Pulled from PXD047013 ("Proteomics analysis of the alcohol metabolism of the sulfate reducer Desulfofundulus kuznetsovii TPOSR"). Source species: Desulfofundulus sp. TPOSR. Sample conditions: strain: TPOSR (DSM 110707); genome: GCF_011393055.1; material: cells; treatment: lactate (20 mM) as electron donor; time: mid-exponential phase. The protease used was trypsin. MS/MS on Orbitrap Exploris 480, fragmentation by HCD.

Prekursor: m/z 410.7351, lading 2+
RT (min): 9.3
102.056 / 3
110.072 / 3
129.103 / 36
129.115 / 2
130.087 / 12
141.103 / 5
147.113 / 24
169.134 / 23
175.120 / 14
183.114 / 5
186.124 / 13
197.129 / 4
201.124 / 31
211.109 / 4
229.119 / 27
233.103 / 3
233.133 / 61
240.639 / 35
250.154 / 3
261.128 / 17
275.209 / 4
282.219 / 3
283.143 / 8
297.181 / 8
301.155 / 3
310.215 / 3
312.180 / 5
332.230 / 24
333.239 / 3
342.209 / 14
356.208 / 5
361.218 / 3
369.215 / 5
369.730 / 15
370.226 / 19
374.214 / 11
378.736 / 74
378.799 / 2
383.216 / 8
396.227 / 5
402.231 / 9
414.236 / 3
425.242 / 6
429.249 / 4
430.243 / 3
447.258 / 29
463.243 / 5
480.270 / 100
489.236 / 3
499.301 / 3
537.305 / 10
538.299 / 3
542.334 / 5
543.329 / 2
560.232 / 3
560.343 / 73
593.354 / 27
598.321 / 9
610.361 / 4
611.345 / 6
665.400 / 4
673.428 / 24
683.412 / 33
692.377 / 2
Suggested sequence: M(ox)LLDGKK, probability 99%
Mods: oxidation on M1 | Calculated mass: 819.4524 Da | Share of listed intensity explained: 46% | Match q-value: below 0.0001 | Precursor neutral mass: 819.456 Da | Order not fixed by the main ion series: none
Labelled peaks: 378.74: p-CH4SO++, 560.34: y5, 233.13: a2, 129.10: y1-H2O, 447.26: y4, 332.23: y3, 673.43: y6, 147.11: y1, 261.13: b2, 130.09: y1-NH3, 374.21: b3, 425.24: b4-CH4SO, 542.33: y5-H2O, 429.25: y4-H2O, 197.13: b2-CH4SO, 610.36: b6-CH4SO, 275.21: y2, 414.24: int(LDGK), 310.22: b3-CH4SO, 489.24: b4